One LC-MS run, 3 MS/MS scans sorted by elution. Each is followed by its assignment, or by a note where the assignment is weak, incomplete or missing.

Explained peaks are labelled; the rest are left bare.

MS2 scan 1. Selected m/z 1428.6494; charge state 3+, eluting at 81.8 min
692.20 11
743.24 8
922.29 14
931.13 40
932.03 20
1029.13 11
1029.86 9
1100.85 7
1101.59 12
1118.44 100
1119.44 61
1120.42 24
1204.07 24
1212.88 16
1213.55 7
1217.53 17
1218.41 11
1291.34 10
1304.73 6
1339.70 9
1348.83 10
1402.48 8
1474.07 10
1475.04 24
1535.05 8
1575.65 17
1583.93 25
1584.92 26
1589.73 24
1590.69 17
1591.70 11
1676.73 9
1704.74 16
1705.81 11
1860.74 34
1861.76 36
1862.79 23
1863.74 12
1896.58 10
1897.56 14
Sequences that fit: unidentified

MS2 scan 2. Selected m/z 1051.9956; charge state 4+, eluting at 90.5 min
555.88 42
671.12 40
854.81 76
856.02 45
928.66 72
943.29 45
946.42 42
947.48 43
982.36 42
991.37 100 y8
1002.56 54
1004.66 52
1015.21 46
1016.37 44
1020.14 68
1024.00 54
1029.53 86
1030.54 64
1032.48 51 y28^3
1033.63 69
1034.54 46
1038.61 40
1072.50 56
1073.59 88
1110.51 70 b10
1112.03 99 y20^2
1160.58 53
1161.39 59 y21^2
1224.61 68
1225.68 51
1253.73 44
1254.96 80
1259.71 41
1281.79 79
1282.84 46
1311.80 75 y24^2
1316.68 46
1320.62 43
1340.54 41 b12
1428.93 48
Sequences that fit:
1. TPEIQEEAVLMVLEN[Deamidated]GQVSAEESKIEGDGEQDMEEIAR picked at isotope +1 (prob. 70%)
2. TPEIQEEAVLMVLENGQVSAEESKIEGDGEQDMEEIAR picked at isotope +2 (prob. 15%)
Deamidation and a 13C precursor both add about 1 Da.
Source protein: Caldesmon 1 (Cald1, E9QA15)
Protein positions: 214-251

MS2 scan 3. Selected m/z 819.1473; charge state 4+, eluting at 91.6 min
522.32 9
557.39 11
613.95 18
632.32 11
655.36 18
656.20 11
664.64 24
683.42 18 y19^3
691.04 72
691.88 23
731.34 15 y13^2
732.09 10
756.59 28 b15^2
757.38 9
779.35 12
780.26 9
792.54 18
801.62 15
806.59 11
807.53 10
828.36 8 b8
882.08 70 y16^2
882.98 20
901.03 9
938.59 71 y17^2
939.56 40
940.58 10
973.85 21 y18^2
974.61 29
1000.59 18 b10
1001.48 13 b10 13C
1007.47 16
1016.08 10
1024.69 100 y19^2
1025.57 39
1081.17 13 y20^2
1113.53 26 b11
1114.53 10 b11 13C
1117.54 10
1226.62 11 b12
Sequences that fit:
1. AAIAN[Deamidated]LC[Carbamidomethyl]IGDLITAIDGEDTSSMTHLEAQNK (prob. 80%)

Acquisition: The biological source of the sample is Mus musculus. Sample details: material: aortic arch; genotype: Ldlr knockout; medium: high-fat diet; time: 15 weeks of treatment; treatment: control antisense oligonucleotide (ASO-CT). The sample was digested using trypsin. Instrument: Orbitrap Fusion Lumos, CID. MS2 resolution: low (0.5 m/z tolerance).